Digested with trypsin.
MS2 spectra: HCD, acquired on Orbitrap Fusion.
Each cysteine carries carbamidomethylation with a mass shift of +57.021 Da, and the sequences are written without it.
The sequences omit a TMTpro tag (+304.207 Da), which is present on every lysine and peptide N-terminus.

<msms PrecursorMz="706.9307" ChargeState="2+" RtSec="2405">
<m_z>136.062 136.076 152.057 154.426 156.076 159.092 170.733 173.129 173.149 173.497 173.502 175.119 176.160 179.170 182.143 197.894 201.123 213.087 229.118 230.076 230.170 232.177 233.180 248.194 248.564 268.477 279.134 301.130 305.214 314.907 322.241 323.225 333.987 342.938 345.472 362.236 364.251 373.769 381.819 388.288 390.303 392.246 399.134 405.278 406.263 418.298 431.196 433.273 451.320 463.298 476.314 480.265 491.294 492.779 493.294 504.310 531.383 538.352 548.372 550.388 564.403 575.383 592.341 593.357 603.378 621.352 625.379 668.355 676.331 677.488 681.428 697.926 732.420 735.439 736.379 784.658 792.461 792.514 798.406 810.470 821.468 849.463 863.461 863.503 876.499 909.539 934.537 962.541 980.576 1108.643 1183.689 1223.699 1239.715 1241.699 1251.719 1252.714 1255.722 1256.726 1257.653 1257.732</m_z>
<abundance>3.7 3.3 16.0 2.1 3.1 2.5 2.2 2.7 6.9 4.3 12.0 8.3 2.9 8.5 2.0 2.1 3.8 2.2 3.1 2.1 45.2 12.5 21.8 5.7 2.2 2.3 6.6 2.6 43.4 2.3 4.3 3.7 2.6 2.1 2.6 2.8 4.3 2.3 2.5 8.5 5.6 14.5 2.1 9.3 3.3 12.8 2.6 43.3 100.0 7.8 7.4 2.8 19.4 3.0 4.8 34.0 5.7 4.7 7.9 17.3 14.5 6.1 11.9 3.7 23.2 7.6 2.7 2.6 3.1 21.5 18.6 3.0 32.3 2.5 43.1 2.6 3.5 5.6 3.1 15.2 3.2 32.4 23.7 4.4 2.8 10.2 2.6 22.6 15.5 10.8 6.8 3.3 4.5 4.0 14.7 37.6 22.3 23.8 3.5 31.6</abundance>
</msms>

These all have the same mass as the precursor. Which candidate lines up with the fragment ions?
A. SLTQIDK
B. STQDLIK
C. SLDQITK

Candidate B, STQDLIK.

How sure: probable, 90%
Fragment matches:
451.320 → y_1 +K
564.403 → y_2 +I
677.488 → y_3 +L
792.514 → y_4 +D
392.246 → b_1 +S
493.294 → b_2 +T
621.352 → b_3 +Q
736.379 → b_4 +D
849.463 → b_5 +L
962.541 → b_6 +I
364.251 → a_1
593.357 → a_3
821.468 → a_5
697.926 → precursor-H2O++
305.214 → whole tag
Probable co-eluting peptide: QAVEMVK (2+), giving b_2 504.310, y_2 550.388, b_3 603.378, y_3 681.428, b_4 732.420, y_4 810.470, b_5 863.461, y_5 909.539, y_6 980.576